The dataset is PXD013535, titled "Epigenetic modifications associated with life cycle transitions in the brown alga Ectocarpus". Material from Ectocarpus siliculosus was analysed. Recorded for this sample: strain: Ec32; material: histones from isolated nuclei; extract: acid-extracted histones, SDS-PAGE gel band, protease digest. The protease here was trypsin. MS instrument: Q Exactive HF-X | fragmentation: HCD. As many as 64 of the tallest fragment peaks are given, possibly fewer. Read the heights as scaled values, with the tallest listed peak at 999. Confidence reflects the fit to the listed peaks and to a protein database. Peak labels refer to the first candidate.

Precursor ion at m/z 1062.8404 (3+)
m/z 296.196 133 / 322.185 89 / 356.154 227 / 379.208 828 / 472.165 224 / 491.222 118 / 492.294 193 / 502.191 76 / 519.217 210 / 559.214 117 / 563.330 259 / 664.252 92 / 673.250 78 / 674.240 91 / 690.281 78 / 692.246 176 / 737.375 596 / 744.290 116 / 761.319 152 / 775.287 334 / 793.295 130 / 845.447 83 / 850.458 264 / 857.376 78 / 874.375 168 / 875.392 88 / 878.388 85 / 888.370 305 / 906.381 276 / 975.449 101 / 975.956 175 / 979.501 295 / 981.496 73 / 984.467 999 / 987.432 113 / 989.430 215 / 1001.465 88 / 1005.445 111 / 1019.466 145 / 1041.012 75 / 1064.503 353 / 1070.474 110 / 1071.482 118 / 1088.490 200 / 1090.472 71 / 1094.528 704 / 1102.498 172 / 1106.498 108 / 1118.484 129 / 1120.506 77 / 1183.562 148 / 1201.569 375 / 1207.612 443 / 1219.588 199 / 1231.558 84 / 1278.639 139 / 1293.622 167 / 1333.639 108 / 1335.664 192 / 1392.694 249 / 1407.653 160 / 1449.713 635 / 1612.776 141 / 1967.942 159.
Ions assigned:
m/z 322.185: y2 +FR
m/z 379.208: y3 +G
m/z 492.294: y4 +I
m/z 563.330: y5 +A
m/z 737.375: y6 +C(+71.04)
m/z 850.458: y7 +I
m/z 979.501: y8 +E
m/z 1094.528: y9 +D
m/z 1207.612: y10 +L
m/z 1278.639: y11 +A
m/z 1335.664: y12 +G
m/z 1392.694: y13 +G
m/z 1449.713: y14 +G
m/z 1612.776: y15 +Y
m/z 1967.942: y19
m/z 984.467: y19^2+
m/z 1041.012: y20^2+ +I
m/z 1201.569: y23^2+ +GYT
m/z 1005.445: b10
m/z 1106.498: b11 +T
m/z 1219.588: b12 +I
m/z 975.956: y19-NH3^2+
m/z 296.196: b3-H2O
m/z 987.432: b10-H2O
m/z 1088.490: b11-H2O
m/z 356.154: internal PSGN
m/z 472.165: internal PSDGD
m/z 519.217: internal PSGNY
Peptide call: ITVPSDGDGYTIPSGNYGGGALDEIC(+71.04)AIGFR
Probability: 90%
Formula: C139H212N36O48S | Error: +0.6 ppm | Intensity explained: 63% | Bond coverage: 18 of 30 | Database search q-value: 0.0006 | Protein match: Glucose sorbosone dehydrogenase (Esi_0576_0011, D7G4P3) | Residues: 349-379 | Taxon: Ectocarpus siliculosus | Precursor neutral mass: 3185.499 Da | Residues the ladder does not order: I1-D8, G9-Y10, P13-N16, F30-R31